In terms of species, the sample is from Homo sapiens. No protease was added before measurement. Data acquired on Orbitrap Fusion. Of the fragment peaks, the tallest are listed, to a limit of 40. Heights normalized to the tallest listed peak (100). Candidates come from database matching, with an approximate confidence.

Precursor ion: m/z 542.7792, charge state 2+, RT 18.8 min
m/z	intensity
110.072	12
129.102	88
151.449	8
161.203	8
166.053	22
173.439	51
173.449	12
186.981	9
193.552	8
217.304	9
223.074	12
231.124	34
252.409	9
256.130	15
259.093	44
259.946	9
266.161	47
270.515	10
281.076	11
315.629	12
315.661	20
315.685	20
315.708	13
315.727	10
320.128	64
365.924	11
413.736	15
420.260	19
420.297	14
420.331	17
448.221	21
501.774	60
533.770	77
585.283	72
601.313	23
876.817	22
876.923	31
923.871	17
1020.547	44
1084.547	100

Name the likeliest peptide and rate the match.
EELKHKPGM[Oxidation] [very high]

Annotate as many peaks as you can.
110.07: imm. H
166.05: y1
223.07: y2
256.13: y3-CH4SO
259.09: b2
320.13: y3
413.74: y7^2
448.22: y4
533.77: prec-H2O^2
585.28: y5
1084.55: prec